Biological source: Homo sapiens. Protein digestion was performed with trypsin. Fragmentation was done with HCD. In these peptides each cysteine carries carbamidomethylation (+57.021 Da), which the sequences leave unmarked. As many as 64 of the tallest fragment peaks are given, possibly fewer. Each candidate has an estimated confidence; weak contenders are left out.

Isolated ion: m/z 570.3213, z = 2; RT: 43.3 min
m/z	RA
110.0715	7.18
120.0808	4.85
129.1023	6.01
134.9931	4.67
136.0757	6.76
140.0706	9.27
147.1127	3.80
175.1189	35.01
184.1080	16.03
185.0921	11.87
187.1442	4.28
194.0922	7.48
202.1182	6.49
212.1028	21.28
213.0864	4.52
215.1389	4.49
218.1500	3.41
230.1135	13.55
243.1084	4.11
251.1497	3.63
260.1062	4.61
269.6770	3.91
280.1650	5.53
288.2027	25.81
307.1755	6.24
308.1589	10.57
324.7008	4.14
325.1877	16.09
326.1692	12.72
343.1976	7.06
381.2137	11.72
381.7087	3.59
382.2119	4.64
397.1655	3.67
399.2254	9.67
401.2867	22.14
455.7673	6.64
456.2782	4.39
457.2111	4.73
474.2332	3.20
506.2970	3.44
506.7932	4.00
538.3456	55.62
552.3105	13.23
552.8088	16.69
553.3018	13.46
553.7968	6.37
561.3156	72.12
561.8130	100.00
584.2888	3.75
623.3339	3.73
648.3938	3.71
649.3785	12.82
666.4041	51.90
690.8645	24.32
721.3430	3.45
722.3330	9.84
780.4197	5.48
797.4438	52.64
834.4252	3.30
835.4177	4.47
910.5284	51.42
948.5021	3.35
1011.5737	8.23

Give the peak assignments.
175.1189 (y1), 288.2027 (y2), 401.2867 (y3), 538.3456 (y4), 269.6770 (y4(2+)), 666.4041 (y5), 797.4438 (y6), 399.2254 (y6(2+)), 910.5284 (y7), 455.7673 (y7(2+)), 1011.5737 (y8), 506.2970 (y8(2+)), 230.1135 (b2), 343.1976 (b3), 474.2332 (b4), 649.3785 (y5-NH3), 780.4197 (y6-NH3), 212.1028 (b2-H2O), 213.0864 (b2-NH3), 325.1877 (b3-H2O), 326.1692 (b3-NH3), 457.2111 (b4-NH3), 584.2888 (b5-H2O), 721.3430 (b6-H2O), 722.3330 (b6-NH3), 834.4252 (b7-H2O), 835.4177 (b7-NH3), 948.5021 (b8-NH3), 202.1182 (a2), 561.3156 (p-H2O(2+)), 561.8130 (p-NH3(2+)), 187.1442 (int TL-CO), 215.1389 (int TL), 251.1497 (int HI), 260.1062 (int MQ), 397.1655 (int MQH), 110.0715 (Imm-H)

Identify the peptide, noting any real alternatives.
- QTLMQHILR, 99%

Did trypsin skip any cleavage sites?
The peptide contains none.

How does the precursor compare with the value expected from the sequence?
Theoretical m/z 570.3213; mass error 0.0 ppm.

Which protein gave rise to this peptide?
E3 ubiquitin-protein ligase UBR5 (UBR5, O95071), residues 874 to 882.